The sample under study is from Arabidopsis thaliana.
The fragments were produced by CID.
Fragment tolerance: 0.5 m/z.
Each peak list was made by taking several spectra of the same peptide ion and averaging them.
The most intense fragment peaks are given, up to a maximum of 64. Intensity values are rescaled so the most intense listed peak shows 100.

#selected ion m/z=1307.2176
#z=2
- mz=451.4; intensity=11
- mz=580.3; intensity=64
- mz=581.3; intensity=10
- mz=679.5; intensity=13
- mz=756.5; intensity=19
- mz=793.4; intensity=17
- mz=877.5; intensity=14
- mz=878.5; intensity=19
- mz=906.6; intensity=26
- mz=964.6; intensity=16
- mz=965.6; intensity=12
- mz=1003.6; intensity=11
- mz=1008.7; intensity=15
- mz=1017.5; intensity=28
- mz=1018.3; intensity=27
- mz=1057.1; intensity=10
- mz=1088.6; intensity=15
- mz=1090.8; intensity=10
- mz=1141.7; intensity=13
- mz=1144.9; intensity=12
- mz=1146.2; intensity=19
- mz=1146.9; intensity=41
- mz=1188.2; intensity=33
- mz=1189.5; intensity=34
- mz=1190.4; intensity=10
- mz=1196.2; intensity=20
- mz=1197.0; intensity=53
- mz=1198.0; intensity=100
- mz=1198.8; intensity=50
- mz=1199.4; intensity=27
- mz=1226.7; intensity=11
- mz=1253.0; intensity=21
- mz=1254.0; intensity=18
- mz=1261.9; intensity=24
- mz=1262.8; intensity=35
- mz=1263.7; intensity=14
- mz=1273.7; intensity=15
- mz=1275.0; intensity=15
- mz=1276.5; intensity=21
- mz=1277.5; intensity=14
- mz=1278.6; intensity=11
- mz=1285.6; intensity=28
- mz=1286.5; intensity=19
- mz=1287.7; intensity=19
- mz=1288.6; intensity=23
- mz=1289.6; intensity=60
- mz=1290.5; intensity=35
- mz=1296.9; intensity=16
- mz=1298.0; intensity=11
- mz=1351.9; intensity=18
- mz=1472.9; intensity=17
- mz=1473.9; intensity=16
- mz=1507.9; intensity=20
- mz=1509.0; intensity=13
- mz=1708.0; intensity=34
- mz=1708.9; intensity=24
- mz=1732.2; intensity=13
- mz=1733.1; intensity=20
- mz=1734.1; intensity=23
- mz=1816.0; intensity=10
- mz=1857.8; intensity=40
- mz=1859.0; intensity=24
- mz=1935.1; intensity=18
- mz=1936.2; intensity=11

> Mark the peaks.
y1 (451.4), y4 (756.5), y8 (1141.7), y10 (1351.9), y11 (1507.9), y13 (1708.0), y15 (1935.1), b2 (580.3), b3 (679.5), b4 (793.4), b5 (906.6), b8 (1262.8), b10 (1472.9), b14 (1857.8), b7-H2O (1088.6), a5 (878.5), b2 M+1 (581.3), b8 M+1 (1263.7), b10 M+1 (1473.9), y11 M+1 (1509.0), y13 M+1 (1708.9), b14 M+1 (1859.0), y15 M+1 (1936.2)

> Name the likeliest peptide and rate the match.
[+304.2054]-C[+57.0215]DVNISIRPIGQAEFGTK[+304.2054] (99%)

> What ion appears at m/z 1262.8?
At m/z 1262.8: b8, corresponding to the first 8 residues (CDVNISIR), charge 1+.

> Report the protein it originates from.
Glutamyl-tRNA(Gln) amidotransferase subunit B, chloroplastic/mitochondrial (GATB, Q9FV81), residues 264 to 281.

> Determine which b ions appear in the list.
b2, b3, b4, b5, b8, b10 and b14.